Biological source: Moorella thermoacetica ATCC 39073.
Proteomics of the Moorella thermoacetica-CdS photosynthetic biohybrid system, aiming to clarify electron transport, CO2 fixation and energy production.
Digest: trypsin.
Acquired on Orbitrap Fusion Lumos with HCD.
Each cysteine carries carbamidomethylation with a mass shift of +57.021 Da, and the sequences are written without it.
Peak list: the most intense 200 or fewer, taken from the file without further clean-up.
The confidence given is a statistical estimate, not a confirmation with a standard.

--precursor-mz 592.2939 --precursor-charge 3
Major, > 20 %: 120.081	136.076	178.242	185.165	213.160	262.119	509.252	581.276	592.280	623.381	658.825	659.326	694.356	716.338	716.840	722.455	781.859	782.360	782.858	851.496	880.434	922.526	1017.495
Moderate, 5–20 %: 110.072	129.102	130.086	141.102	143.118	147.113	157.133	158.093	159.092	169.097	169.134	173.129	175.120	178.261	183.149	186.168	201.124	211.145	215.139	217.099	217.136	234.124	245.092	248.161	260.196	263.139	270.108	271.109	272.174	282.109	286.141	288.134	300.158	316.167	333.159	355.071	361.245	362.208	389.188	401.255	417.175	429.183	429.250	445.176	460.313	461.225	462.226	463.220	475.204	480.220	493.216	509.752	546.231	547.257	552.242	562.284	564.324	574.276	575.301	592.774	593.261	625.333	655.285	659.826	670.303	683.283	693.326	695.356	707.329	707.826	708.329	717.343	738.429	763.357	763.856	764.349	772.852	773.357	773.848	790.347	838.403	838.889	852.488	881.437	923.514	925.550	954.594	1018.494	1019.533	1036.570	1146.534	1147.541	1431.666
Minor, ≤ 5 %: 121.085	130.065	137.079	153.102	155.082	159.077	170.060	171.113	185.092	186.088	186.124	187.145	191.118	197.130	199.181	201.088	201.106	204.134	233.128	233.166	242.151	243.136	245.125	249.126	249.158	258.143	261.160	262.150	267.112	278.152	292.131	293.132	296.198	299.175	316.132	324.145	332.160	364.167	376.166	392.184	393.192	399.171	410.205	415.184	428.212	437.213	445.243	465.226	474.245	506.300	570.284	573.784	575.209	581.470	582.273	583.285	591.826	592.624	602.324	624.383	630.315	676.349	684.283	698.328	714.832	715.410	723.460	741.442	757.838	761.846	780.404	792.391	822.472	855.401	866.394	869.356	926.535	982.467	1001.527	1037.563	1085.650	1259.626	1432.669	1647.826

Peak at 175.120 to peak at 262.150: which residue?
For a gap of 87.030, the match is serine (S), with residue mass 87.032.

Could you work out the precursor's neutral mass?
By the relation M = (m/z − 1.00728) × 3, M is 1773.860 Da.

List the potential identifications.
1) VIMDGLEHWLTSMSR, probability 99%

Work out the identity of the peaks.
ion	m/z
y_1	175.120
y_2	262.150
y_3	393.192
y_4	480.220
y_5	581.276
y_6	694.356
y_7	880.434
y_8	1017.495
y_8^2	509.252
y_9	1146.534
y_10	1259.626
y_10^2	630.315
y_11^2	658.825
y_12	1431.666
y_12^2	716.338
y_13^2	781.859
y_14^2	838.403
b_2	213.160
y_1-NH3	158.093
y_2-NH3	245.125
y_3-NH3	376.166
y_6-H2O	676.349
y_12-H2O^2	707.329
y_12-NH3^2	707.826
y_13-H2O^2	772.852
a_2	185.165
int(GL-CO)	143.118
int(GL)	171.113
int(LT-CO)	187.145
int(LT-H2O)	197.130
int(LT)	215.139
int(LE)	243.136
int(DGL)	286.141
int(GLE)	300.158
int(HW)	324.145
int(DGLE)	415.184
int(GLEH)	437.213
H immonium	110.072
W immonium	159.092
a_2 iso1	186.168
y_8^2 iso1	509.752
y_11^2 iso1	659.326
y_11^2 iso2	659.826
y_6 iso1	695.356
y_12-NH3^2 iso1	708.329
y_12^2 iso1	716.840
y_12^2 iso2	717.343
y_13-H2O^2 iso1	773.357
y_13^2 iso1	782.360
y_13^2 iso2	782.858
y_7 iso1	881.437
y_8 iso1	1018.494
y_9 iso1	1147.541
y_12 iso1	1432.669
Likely also present: FNAEVYVLTK, 2+, precursor 592.32. Ions: y_1 147.113, y_2 248.161, b_2 262.119, b_3 333.159, y_3 361.245, y_4 460.313, y_5 623.381, y_8 922.526, y_9 1036.570